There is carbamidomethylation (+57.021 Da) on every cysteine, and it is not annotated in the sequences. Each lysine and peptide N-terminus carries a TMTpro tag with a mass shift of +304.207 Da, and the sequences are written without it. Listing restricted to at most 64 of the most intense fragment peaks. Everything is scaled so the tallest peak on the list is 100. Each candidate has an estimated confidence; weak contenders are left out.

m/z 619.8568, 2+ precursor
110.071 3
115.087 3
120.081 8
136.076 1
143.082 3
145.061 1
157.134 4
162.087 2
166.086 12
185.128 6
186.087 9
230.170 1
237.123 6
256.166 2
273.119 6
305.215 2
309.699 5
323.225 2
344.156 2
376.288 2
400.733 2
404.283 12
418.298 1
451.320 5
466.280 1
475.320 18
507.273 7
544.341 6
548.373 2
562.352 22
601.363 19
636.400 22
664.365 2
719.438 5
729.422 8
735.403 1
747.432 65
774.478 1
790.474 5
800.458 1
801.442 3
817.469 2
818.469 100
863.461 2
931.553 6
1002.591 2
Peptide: VASGQALAAF
Confidence in the match: 99%
Alternative assignments: n/a
Mods: only the fixed ones | Monoisotopic mass: 1237.6991 Da | Intensity explained: 84% | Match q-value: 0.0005 | Protein's organism: Rattus norvegicus | Neutral mass: 1237.699 Da | Stretches of unproven order: G4-Q5
Labelled peaks: 115.09 (internal AA-CO); 120.08 (Imm-F); 143.08 (internal AA); 145.06 (internal SG); 157.13 (internal AL-CO); 166.09 (y1+); 185.13 (internal AL); 186.09 (internal GQ); 237.12 (y2+); 256.17 (internal ALA); 273.12 (internal SGQ); 305.22 (whole tag); 344.16 (internal ASGQ); 376.29 (a1+); 404.28 (b1+); 475.32 (b2+); 544.34 (b3-H2O+); 562.35 (b3+); 601.36 (b4-H2O+); 719.44 (a5+); 729.42 (b5-H2O+); 747.43 (b5+); 790.47 (a6+); 800.46 (b6-H2O+); 801.44 (b6-NH3+); 818.47 (b6+); 931.55 (b7+); 1002.59 (b8+)

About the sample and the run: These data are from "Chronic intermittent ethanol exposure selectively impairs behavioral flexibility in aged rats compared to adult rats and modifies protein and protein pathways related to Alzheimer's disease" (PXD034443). Source organism: Rattus norvegicus. Sample conditions: material: hippocampus; time: aged (70 weeks old at start); tmt mix: ethanol gavage and water gavage rats; fraction: 4. Proteolysis was carried out with trypsin. Analysis was carried out on Q Exactive HF.